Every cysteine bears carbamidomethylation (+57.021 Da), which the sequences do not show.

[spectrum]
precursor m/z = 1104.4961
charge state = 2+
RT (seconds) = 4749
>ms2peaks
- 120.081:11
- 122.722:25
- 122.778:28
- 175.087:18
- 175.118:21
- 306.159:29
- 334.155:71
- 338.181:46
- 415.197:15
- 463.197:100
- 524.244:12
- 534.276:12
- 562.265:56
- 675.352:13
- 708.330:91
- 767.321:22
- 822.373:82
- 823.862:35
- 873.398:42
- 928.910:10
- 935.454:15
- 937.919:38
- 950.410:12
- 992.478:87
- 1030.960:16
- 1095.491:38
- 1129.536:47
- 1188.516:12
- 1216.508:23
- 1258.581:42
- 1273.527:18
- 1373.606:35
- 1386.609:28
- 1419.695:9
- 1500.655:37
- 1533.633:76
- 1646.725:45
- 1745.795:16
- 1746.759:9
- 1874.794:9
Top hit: FWEVICDEHGINPSGEYR
Confidence: 0.99
Not ruled out: n/a
PTMs: only the fixed ones
Formula: C98H138N26O31S
Theoretical neutral mass: 2206.9742 Da
Matched intensity: 92%
Bond coverage: 15 of 17
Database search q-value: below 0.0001
Observed mass: 2206.978 Da
Order not shown by the fragments: P13-S14, G15-E16
Assigned peaks: b3 463.197 | y6 708.330 | y9 992.478 | y7 822.373 | y13 1533.633 | b2 334.155 | b4 562.265 | y10 1129.536 | y2 338.181 | y14 1646.725 | y15++ 873.398 | y11 1258.581 | y16++ 937.919 | prec-H2O++ 1095.491 | b12 1500.655 | y14++ 823.862 | y12 1373.606 | a2 306.159 | b11 1386.609 | b9 1216.508 | y13++ 767.321 | y1 175.118 | b10 1273.527 | y17++ 1030.960 | y15 1745.795 | y8 935.454 | int. WEV 415.197 | b5 675.352 | y4 524.244 | b7 950.410 | a9 1188.516 | immonium F 120.081 | y16-H2O++ 928.910

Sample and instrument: Sample: Marchantia polymorpha. Recorded for this sample: run type: fraction series; material: thallus with rhizoids; pooled conditions: Tak-1, Tak-2, Mpfer-1, Mpmri-1; extract: strong cation exchange fractionation; fraction: SCX fraction 8. Protein digestion was performed with trypsin. Mass spectrometer: Q Exactive Plus. Fragmentation method: HCD.